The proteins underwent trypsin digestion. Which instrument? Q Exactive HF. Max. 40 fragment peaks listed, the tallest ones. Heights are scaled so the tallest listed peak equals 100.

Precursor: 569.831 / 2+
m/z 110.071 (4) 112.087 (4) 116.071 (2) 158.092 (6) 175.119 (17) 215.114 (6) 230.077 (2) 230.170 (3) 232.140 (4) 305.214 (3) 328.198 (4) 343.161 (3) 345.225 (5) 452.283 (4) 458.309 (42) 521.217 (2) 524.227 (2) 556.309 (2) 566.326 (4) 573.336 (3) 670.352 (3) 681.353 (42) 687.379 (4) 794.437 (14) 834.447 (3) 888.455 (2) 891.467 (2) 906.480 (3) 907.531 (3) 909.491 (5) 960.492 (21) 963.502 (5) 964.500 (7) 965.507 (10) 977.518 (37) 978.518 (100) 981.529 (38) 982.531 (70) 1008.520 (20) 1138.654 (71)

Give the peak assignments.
[(175.12, "y1 +R"), (232.14, "y2 +G"), (345.23, "y3 +L"), (458.31, "y4 +I"), (573.34, "y5 +D"), (687.38, "y6 +N"), (452.28, "b1 +[TMTpro]-F"), (566.33, "b2 +N"), (681.35, "b3 +D"), (794.44, "b4 +I"), (158.09, "y1-NH3"), (215.11, "y2-NH3"), (328.20, "y3-NH3"), (556.31, "y5-NH3"), (670.35, "y6-NH3"), (1138.65, "parent"), (343.16, "int(NDI)"), (112.09, "imm R-NH3"), (305.21, "intact tag")]

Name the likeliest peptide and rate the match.
[TMTpro]-FNDILGR, probability 99%

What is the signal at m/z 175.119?
It is y1 at m/z 175.119: the last residue (R), charge 1+.

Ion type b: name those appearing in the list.
b1, b2, b3 and b4.

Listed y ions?
y1, y2, y3, y4, y5 and y6.

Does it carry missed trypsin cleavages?
No site was missed.